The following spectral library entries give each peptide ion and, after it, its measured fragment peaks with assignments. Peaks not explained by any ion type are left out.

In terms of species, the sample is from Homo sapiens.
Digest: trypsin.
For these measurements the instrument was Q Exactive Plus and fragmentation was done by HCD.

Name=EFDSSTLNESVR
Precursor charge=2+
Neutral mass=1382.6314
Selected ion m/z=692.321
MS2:
102.055: 0.172 <a1>; 120.081: 1.000 <F immonium>; 175.119: 0.533 <y1>; 249.123: 0.608 <a2>; 259.106: 0.466 <b2-H2O>; 374.132: 0.150 <b3-H2O>; 604.307: 0.617 <y5>; 717.382: 0.203 <y6>; 818.432: 0.630 <y7>; 905.464: 0.379 <y8>;
992.498: 0.425 <y9>; 1107.515: 0.565 <y10>
Est. probability: 99%

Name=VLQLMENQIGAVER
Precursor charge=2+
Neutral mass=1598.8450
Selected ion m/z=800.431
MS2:
101.071: 0.765 <Q immonium>; 102.055: 0.092 <E immonium>; 104.053: 0.183 <M immonium>; 129.066: 0.055 <int. GA>; 171.113: 0.083 <int. IG>; 175.119: 0.585 <y1>; 185.165: 0.457 <a2>; 213.160: 0.317 <b2>; 214.155: 0.259 <int. LQ-CO>; 233.096: 0.079 <int. ME-CO>;
242.150: 0.444 <int. LQ>; 261.089: 0.204 <int. ME>; 304.161: 0.096 <y2>; 341.218: 0.854 <b3>; 355.231: 0.114 <int. LQL>; 403.229: 0.242 <y3>; 454.302: 0.210 <b4>; 531.288: 0.707 <y5>; 644.369: 0.384 <y6>; 685.346: 0.267 <y12-H2O++>;
772.425: 0.122 <y7>; 886.474: 0.486 <y8>; 997.497: 0.060 <y9-H2O>; 1015.516: 0.763 <y9>; 1146.557: 1.000 <y10>; 1259.642: 0.779 <y11>; 1387.704: 0.200 <y12>
Est. probability: 99%

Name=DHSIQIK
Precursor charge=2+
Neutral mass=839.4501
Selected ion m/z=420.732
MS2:
101.071: 0.158 <Q immonium>; 110.071: 0.393 <H immonium>; 129.102: 0.625 <y1-H2O>; 130.086: 0.486 <y1-NH3>; 147.112: 0.587 <y1>; 173.128: 0.093 <int. SI-CO>; 201.123: 0.093 <int. SI>; 214.154: 0.037 <int. IQ-CO>; 225.098: 0.371 <a2>; 242.148: 0.087 <int. IQ>;
253.093: 1.000 <b2>; 260.197: 0.258 <y2>; 322.114: 0.159 <b3-H2O>; 329.182: 0.303 <int. SIQ>; 340.124: 0.238 <b3>; 354.212: 0.103 <y6-H2O++>; 363.219: 0.234 <y6++>; 370.242: 0.029 <y3-H2O>; 371.227: 0.092 <y3-NH3>; 388.254: 0.113 <y3>;
411.727: 0.219 <prec-H2O++>; 412.221: 0.122 <prec-NH3++>; 435.198: 0.166 <b4-H2O>; 442.268: 0.027 <int. SIQI>; 453.208: 0.155 <b4>; 501.339: 0.074 <y4>; 563.259: 0.171 <b5-H2O>; 581.265: 0.302 <b5>; 588.370: 0.564 <y5>
Est. probability: 99%